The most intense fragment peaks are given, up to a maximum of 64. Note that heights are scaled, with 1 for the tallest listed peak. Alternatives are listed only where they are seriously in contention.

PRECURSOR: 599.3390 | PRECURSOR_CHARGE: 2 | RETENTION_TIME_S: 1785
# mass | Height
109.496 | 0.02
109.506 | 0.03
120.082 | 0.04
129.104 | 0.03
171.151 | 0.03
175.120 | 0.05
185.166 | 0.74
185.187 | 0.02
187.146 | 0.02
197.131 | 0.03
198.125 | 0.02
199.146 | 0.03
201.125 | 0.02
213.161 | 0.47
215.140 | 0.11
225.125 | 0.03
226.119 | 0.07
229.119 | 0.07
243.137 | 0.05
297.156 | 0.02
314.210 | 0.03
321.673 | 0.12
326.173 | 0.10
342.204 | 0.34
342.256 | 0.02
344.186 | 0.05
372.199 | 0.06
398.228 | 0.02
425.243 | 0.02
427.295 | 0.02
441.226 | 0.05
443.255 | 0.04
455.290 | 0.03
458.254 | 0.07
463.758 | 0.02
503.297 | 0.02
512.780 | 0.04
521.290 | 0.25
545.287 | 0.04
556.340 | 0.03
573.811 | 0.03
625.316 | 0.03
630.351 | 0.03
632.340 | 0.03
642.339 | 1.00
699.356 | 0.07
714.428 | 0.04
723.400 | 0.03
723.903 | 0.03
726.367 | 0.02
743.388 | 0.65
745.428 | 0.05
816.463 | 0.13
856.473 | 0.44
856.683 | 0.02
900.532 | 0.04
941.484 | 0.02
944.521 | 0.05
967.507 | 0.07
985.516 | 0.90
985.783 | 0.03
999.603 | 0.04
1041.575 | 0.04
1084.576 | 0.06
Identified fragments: 175.120 (y1 +R); 458.254 (y3 +PW); 545.287 (y4 +S); 642.339 (y5 +P); 321.673 (y5++); 743.388 (y6 +T); 372.199 (y6++); 856.473 (y7 +I); 985.516 (y8 +E); 1084.576 (y9 +V); 213.161 (b2 +LV); 342.204 (b3 +E); 455.290 (b4 +I); 556.340 (b5 +T); 441.226 (y3-NH3); 625.316 (y5-NH3); 726.367 (y6-NH3); 967.507 (y8-H2O); 185.166 (a2); 314.210 (a3); 427.295 (a4); 187.146 (IT-CO internal); 197.131 (IT-H2O internal); 201.125 (VE-CO internal); 215.140 (IT internal); 225.125 (EI-H2O internal); 229.119 (VE internal); 243.137 (EI internal); 326.173 (EIT-H2O internal); 344.186 (EIT internal); 443.255 (VEIT internal)
Putative IDs:
1. LVEITPSPWR: 99%
PTMs: none
Molecular formula: C56H88N14O15
Precursor mass error: +6.7 ppm
Explained intensity: 81%
Bond coverage: 8 of 9

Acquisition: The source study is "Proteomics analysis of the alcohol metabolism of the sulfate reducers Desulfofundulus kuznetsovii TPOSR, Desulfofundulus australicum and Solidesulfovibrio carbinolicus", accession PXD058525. Protease: trypsin. Fragmentation by HCD; spectra measured on Orbitrap Exploris 480.